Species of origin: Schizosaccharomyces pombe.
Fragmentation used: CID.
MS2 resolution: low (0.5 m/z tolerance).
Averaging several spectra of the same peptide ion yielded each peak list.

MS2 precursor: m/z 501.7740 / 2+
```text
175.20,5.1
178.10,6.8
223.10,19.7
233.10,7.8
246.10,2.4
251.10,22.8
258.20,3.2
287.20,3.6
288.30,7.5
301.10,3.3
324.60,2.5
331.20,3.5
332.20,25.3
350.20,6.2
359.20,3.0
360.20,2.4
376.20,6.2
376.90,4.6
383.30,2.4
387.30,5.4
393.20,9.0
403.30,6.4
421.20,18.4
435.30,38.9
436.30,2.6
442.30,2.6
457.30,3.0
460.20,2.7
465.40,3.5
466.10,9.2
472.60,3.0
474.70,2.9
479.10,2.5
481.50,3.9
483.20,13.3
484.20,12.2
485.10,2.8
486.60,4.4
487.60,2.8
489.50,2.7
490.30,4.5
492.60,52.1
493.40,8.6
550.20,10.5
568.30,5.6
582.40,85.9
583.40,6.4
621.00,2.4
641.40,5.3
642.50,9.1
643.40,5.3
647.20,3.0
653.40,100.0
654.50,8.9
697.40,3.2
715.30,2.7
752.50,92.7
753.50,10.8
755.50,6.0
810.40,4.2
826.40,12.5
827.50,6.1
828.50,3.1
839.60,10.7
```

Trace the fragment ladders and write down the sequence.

Precursor (2+) at m/z 501.7740: neutral mass 1001.533 Da.

Take water plus a proton (19.018) as the start and read the y series from the C-terminus:
y1 175.20: +156.18 = R
y2 288.30: +113.10 = L/I
y3 435.30: +147.00 = F
y4 582.40: +147.10 = F
y5 653.40: +71.00 = A
y6 752.50: +99.10 = V
y7 839.60: +87.10 = S
MH+ exceeds the last y ion by 162.94, corresponding to Y

b ladder, starting at 1.007 for a proton, read from the N-terminus:
b2 251.10: +250.09 = a gap that could be C + F, or C + M(+15.99), or H + L/I, or S + Y
b3 350.20: +99.10 = V
b4 421.20: +71.00 = A
b5 568.30: +147.10 = F
b6 715.30: +147.00 = F
b7 828.50: +113.20 = L/I
Final b -> MH+ less water: 156.03 = R

The matching peptide is YSVAFFLR; 1001.533 Da is its calculated mass. Caveat: nothing in these steps tells L from I.

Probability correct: 0.99
Assignments: 653.40 (y5); 752.50 (y6); 582.40 (y4); 492.60 (parent-H2O 2+); 435.30 (y3); 332.20 (b3-H2O); 251.10 (b2); 223.10 (a2); 421.20 (b4); 753.50 (y6 M+1); 839.60 (y7); 654.50 (y5 M+1); 233.10 (b2-H2O); 288.30 (y2); 583.40 (y4 M+1); 403.30 (b4-H2O); 350.20 (b3); 568.30 (b5); 175.20 (y1); 810.40 (b7-H2O); 697.40 (b6-H2O); 828.50 (b7); 715.30 (b6); 436.30 (y3 M+1)